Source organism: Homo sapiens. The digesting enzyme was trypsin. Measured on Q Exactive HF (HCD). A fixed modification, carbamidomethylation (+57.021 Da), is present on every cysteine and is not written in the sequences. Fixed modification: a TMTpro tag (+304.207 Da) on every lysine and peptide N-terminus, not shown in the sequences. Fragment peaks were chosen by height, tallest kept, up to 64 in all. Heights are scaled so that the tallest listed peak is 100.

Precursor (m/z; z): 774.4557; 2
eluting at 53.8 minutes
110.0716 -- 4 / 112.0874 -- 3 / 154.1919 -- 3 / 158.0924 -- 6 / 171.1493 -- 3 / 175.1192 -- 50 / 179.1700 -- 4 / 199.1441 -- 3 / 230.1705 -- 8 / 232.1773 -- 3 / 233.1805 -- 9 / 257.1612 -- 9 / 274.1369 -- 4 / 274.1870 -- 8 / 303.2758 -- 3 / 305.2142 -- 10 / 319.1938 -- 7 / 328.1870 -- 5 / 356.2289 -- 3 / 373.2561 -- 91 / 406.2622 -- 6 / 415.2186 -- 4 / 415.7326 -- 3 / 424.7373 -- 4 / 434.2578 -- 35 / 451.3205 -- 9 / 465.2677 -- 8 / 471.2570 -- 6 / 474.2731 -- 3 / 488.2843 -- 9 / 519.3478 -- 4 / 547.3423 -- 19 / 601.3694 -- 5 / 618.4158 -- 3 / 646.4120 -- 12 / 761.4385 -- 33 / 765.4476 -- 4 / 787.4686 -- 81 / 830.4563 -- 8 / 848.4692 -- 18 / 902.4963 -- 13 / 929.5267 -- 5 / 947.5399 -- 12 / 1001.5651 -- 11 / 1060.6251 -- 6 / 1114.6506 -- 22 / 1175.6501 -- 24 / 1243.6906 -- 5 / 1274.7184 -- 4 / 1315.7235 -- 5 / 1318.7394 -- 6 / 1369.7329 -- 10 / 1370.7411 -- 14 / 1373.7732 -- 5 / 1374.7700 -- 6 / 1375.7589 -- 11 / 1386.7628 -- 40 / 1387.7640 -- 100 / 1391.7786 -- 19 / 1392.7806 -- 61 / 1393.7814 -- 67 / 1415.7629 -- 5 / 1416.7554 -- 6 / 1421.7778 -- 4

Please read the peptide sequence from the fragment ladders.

The precursor ion at m/z 774.4557 carries charge 2+, so its neutral mass is 1546.897 Da.

y ladder as read from the C-terminus, with water plus a proton (19.018) as the base:
y1 175.1192: +156.1014 = R
y2 274.1870: +99.0678 = V
y3 373.2561: +99.0691 = V
y4 488.2843: +115.0282 = D
y5 601.3694: +113.0851 = L/I
y(n) 787.4686: +186.0992 = a gap consistent with W, or S + V
y(n) 902.4963: +115.0277 = D
y(n) 1001.5651: +99.0688 = V
y(n) 1114.6506: +113.0855 = L/I
Subtracting the last y ion from MH+: 433.25 = E with the terminal +304.21

b series, N-terminal end first, starting from the mass of a proton (1.007):
b1 434.2578: +433.2505 = E with the terminal +304.21
b2 547.3423: +113.0845 = L/I
b3 646.4120: +99.0697 = V
b4 761.4385: +115.0265 = D
b5 848.4692: +87.0307 = S
b6 947.5399: +99.0707 = V
b7 1060.6251: +113.0852 = L/I
b8 1175.6501: +115.0250 = D
b9 1274.7184: +99.0683 = V
From the final b ion to the full peptide (MH+, water subtracted): 255.18 = a gap consistent with R + V

matched_peptide = ELVDSVLDVVR; calculated_mass = 1546.889 Da. The mass differences alone cannot distinguish L from I.

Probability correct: 99%
Ion assignments: imm R-NH3 (112.0874), y1-NH3 (158.0924), internal-VV-CO (171.1493), y1 (175.1192), internal-VV (199.1441), y2-NH3 (257.1612), y2 (274.1870), tag ion (305.2142), internal-LVD (328.1870), y3-NH3 (356.2289), y3 (373.2561), a1 (406.2622), internal-LVDS (415.2186), b1 (434.2578), y4-NH3 (471.2570), y4 (488.2843), a2 (519.3478), b2 (547.3423), y5 (601.3694), a3 (618.4158), b3 (646.4120), b4 (761.4385), precursor-H2O²⁺ (765.4476), y7 (787.4686), b5-H2O (830.4563), b5 (848.4692), y8 (902.4963), b6-H2O (929.5267), b6 (947.5399), y9 (1001.5651), b7 (1060.6251), y10 (1114.6506), b8 (1175.6501), b9 (1274.7184)